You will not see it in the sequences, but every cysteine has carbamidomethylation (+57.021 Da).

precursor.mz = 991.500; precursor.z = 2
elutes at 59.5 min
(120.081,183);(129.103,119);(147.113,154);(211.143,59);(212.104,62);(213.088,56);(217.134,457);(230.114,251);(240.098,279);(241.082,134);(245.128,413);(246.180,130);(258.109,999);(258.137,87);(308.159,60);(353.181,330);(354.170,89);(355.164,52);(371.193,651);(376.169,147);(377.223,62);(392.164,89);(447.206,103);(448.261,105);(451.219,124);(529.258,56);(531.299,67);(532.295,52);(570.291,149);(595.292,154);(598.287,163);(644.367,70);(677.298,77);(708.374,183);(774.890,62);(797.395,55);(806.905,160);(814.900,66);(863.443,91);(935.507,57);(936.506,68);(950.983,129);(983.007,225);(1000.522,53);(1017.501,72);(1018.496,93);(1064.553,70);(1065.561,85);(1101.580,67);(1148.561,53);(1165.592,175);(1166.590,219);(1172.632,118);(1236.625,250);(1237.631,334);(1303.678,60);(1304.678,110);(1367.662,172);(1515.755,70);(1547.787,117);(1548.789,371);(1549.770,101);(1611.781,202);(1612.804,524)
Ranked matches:
#1 QELPFMATENIIM(+15.99)AMVK (near certain)
Theoretical neutral mass: 1980.9723 Da; Intensity explained: 71%; Source protein: Adenylosuccinate lyase (ADSL, P30566); Location: 375-391; Neutral mass: 1980.985 Da; Residues the ladder does not order: Q1-E2, P4-F5, N10-I11
Peaks accounted for:
120.081  immonium F
129.103  y1-H2O
147.113  y1
211.143  LP internal
217.134  PF-CO internal
230.114  a2
240.098  b2-H2O
241.082  b2-NH3
245.128  PF internal
246.180  y2
258.109  b2
353.181  b3-H2O
354.170  b3-NH3
371.193  b3
376.169  PFM internal
377.223  y3
447.206  PFMA internal
448.261  y4
451.219  b4-NH3
595.292  y5
598.287  b5-NH3
677.298  PFMATE internal
708.374  y6
797.395  y14-H2O^2
935.507  y8
936.506  y8 iso1
1064.553  y9
1065.561  y9 iso1
1148.561  y10-NH3
1165.592  y10
1166.590  y10 iso1
1172.632  y11-CH4SO
1236.625  y11
1237.631  y11 iso1
1303.678  y12-CH4SO
1367.662  y12
1547.787  y14-CH4SO
1611.781  y14

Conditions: Sample: Homo sapiens. Proteins were digested with trypsin. Instrument = Q Exactive; fragmentation = HCD.